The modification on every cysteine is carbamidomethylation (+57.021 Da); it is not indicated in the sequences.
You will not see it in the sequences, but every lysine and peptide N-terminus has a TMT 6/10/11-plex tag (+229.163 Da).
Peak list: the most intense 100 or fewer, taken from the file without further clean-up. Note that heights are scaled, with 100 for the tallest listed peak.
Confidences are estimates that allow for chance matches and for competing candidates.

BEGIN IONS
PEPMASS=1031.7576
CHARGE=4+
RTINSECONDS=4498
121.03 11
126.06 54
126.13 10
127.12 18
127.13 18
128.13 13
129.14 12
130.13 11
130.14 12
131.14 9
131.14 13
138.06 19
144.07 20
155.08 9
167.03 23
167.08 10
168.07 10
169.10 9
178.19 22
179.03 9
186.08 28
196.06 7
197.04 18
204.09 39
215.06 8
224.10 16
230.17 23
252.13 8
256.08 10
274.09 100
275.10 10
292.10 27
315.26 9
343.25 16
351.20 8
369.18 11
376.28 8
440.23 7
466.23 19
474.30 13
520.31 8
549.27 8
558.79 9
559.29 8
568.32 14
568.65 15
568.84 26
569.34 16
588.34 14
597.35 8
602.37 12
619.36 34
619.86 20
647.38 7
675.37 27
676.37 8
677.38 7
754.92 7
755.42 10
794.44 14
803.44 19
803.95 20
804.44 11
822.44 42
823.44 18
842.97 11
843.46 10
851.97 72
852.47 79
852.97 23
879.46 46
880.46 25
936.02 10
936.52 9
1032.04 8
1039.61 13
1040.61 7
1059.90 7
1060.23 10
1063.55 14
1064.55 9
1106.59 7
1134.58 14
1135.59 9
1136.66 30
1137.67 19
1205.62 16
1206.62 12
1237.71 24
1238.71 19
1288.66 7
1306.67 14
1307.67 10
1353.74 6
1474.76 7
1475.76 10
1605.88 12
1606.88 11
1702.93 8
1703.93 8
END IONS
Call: IMNSFGPSAATPAPPGVDTPPPSRPEK and O-linked sugar of composition HexNAc1Hex1NeuAc2 (+947.323 Da), position not fixed by the fragments (highly likely)
Precursor neutral mass: 4123.001 Da
Ion assignments:
mz,ion
376.28,y1+
602.37,y3+
1039.61,y7+
520.31,y7++
1136.66,y8+
568.84,y8++
1237.71,y9+
619.36,y9++
754.92,y12++
1605.88,y13+
803.44,y13++
1702.93,y14+
851.97,y14++
568.32,y14+++
936.02,y16++
343.25,b1+
474.30,b2+
588.34,b3+
675.37,b4+
822.44,b5+
879.46,b6+
1063.55,b8+
1134.58,b9+
1205.62,b10+
1306.67,b11+
1474.76,b13+
794.44,y13-H2O++
842.97,y14-H2O++
1288.66,b11-H2O+
315.26,a1+
647.38,a4+
1106.59,a9+
138.06,ox HexNAc fragment
144.07,ox HexNAc fragment
168.07,ox HexNAc-2H2O
186.08,ox HexNAc-H2O
204.09,ox HexNAc
274.09,ox NeuAc-H2O
292.10,ox NeuAc
155.08,int(GP)
169.10,int(PA)
252.13,int(PPG)
351.20,int(PPGV)
369.18,int(PGVD)
466.23,int(PPGVD)
230.17,whole tag
126.13,tag reporter
127.12,tag reporter
127.13,tag reporter
128.13,tag reporter
129.14,tag reporter
130.13,tag reporter
130.14,tag reporter
131.14,tag reporter
131.14,tag reporter
275.10,ox NeuAc-H2O 13C
568.65,y14+++ 13C
569.34,y8++ 13C
619.86,y9++ 13C
676.37,b4+ 13C
677.38,b4+ 13C2
755.42,y12++ 13C
803.95,y13++ 13C
823.44,b5+ 13C
843.46,y14-H2O++ 13C
852.47,y14++ 13C
852.97,y14++ 13C2
880.46,b6+ 13C
936.52,y16++ 13C
1040.61,y7+ 13C
1064.55,b8+ 13C
1135.59,b9+ 13C
1137.67,y8+ 13C
1206.62,b10+ 13C
1238.71,y9+ 13C
1307.67,b11+ 13C
1475.76,b13+ 13C
1606.88,y13+ 13C
1703.93,y14+ 13C

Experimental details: This sample is of Homo sapiens origin. Digest: trypsin. Peptides were fragmented with HCD and the spectra were recorded on Q Exactive.